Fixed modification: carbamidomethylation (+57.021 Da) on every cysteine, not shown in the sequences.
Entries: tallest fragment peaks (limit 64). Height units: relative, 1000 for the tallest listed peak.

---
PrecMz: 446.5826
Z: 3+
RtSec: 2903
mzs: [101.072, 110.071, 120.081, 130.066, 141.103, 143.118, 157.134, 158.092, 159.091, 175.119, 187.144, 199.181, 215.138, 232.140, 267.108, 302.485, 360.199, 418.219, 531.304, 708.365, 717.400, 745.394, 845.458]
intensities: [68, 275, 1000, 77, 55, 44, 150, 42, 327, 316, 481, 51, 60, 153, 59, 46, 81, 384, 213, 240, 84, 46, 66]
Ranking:
  LLEHSGAVLWGR: 99%
Modifications: none
Calculated mass: 1336.7252 Da
Explained intensity: 49%
Backbone bonds with an ion: 6 of 11
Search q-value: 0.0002
Neutral mass: 1336.726 Da
Ion assignments: 175.12 y(1); 232.14 y(2); 418.22 y(3); 531.30 y(4); 845.46 y(8); 708.37 b(7); 158.09 y(1)-17; 199.18 a(2); 267.11 internal EH; 110.07 H immonium; 159.09 W immonium

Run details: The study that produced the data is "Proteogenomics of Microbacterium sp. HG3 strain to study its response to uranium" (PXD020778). The sample was prepared from Microbacterium sp. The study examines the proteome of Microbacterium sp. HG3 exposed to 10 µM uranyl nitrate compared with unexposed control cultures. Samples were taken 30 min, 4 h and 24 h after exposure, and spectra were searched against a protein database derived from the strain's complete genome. Experimental condition: strain: HG3. The digestion used trypsin. Data were collected on Q Exactive HF.